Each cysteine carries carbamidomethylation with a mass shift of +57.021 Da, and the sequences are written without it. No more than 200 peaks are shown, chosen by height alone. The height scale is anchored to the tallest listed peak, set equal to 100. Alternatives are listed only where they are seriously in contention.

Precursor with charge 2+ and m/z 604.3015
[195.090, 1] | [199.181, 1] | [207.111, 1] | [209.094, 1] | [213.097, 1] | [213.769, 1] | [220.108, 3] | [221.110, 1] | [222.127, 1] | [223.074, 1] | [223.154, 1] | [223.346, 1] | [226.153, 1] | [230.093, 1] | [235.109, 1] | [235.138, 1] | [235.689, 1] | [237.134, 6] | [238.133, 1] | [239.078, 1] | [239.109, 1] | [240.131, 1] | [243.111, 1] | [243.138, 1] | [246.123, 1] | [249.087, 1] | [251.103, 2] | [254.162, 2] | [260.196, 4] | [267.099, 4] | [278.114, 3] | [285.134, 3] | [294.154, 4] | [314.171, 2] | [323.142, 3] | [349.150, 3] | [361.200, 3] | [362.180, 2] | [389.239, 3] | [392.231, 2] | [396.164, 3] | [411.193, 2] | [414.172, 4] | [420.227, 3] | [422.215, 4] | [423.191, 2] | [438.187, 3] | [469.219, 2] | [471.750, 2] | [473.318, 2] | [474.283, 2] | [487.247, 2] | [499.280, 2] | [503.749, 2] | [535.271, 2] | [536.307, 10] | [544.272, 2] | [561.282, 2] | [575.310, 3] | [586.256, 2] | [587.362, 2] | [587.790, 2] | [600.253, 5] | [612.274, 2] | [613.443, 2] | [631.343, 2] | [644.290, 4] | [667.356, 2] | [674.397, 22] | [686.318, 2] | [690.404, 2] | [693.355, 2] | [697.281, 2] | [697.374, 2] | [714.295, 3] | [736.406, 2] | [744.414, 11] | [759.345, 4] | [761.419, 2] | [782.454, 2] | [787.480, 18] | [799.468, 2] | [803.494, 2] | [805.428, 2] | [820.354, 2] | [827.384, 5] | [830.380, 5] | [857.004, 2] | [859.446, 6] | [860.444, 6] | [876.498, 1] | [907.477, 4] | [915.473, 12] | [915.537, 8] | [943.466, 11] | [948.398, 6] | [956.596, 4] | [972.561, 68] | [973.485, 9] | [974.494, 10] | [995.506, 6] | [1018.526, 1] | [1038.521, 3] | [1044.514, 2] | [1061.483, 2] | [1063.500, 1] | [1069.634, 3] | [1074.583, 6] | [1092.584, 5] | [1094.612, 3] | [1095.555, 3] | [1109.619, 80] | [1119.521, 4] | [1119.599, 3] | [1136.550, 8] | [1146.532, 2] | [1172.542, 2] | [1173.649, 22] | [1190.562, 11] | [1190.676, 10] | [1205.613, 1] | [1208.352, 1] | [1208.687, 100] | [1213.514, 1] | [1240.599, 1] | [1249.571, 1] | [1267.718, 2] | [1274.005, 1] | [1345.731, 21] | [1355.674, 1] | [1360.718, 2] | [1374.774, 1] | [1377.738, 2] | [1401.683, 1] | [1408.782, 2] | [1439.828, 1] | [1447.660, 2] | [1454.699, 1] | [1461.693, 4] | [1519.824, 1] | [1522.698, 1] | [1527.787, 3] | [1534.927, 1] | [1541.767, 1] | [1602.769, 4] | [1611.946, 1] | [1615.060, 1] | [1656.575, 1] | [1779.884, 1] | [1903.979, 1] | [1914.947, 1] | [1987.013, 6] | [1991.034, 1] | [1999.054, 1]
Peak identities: 260.196 = y2, 389.239 = y3, 536.307 = y4, 859.446 = y6, 973.485 = y7, 487.247 = y7++, 1136.550 = y8, 235.109 = b2, 349.150 = b3, 948.398 = b7, 1061.483 = b8, 1119.521 = y8-NH3, 207.111 = a2, 860.444 = y6 M+1, 974.494 = y7 M+1
Candidates, best first: {"AYNWHFELK": "80%"}
Precursor neutral mass: 1206.588 Da

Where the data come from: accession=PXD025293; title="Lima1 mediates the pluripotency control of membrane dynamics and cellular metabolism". The sample under study is from Mus musculus. Protease for the digest: trypsin. Acquisition instrument: timsTOF Pro. Note that fragments of known charge are reported as if singly charged.